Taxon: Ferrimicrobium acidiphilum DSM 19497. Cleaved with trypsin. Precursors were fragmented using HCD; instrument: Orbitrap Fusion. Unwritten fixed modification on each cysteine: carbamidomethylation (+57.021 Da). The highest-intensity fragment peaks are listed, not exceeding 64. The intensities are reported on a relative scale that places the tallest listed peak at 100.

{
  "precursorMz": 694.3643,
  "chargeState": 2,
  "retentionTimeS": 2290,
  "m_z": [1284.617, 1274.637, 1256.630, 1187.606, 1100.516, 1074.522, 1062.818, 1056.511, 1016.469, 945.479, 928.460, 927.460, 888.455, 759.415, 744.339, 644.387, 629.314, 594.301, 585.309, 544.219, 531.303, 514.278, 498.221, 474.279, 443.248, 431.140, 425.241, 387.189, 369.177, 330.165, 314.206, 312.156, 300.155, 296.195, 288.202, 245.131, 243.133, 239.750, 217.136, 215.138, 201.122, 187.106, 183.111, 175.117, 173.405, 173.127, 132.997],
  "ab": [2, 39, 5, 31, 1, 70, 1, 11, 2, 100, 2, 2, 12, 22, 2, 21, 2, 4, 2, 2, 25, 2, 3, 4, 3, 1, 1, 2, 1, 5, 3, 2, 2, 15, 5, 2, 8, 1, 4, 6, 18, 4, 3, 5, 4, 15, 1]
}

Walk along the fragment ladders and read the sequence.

Precursor neutral mass is 1386.714 Da (m/z 694.3643, charge state 2+).

Beginning at water plus a proton (19.018), read the y ions from the C-terminus:
y1 175.117: +156.099 = R
y2 288.202: +113.085 = L/I
y3 474.279: +186.077 = W
y4 531.303: +57.024 = G
y5 644.387: +113.084 = L/I
y6 759.415: +115.028 = D
y7 888.455: +129.040 = a gap consistent with E
y8 945.479: +57.024 = G
y9 1074.522: +129.043 = E
y10 1187.606: +113.084 = L/I
y11 1274.637: +87.031 = S
Taking the last y ion from MH+ leaves 113.08 = L/I

b ladder, starting at 1.007 for a proton, read from the N-terminus:
b2 201.122: +200.115 = a gap (could be L/I + S, or T + V, in either order)
b3 314.206: +113.084 = L/I
b4 443.248: +129.042 = E
b ion 629.314: +186.066 = a gap (could be W, or A + D, or E + G, in either order)
b ion 744.339: +115.025 = D
b ion 1100.516: +356.177 = a gap (residues unknown)
Step from the final b ion to the whole peptide (MH+ - H2O): 269.19 = a gap (could be L/I + R, in either order)

So far the sequence reads LSLEG<gap 129.040>DLGWLR, with masses in place of the unread parts. I and L are not distinguished.

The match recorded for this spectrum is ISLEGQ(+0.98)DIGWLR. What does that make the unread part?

Gap 129.040 -> Q(+0.98) (129.043)
Calculated mass 1386.714 Da; observed 1386.714 Da.

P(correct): 99%
Peak annotations:
- 175.117: y1
- 288.202: y2
- 474.279: y3
- 531.303: y4
- 644.387: y5
- 759.415: y6
- 888.455: y7
- 945.479: y8
- 1074.522: y9
- 1187.606: y10
- 594.301: y10++
- 1274.637: y11
- 201.122: b2
- 314.206: b3
- 443.248: b4
- 629.314: b6
- 744.339: b7
- 1100.516: b10
- 514.278: y4-NH3
- 927.460: y8-H2O
- 928.460: y8-NH3
- 1056.511: y9-H2O
- 585.309: y10-H2O++
- 1256.630: y11-H2O
- 183.111: b2-H2O
- 296.195: b3-H2O
- 425.241: b4-H2O
- 173.127: a2
- 215.138: LE-CO internal
- 243.133: LE internal
- 300.155: LEG internal
- 312.156: SLE-H2O internal
- 330.165: SLE internal
- 387.189: SLEG internal
- 431.140: EGQ(+0.98)D internal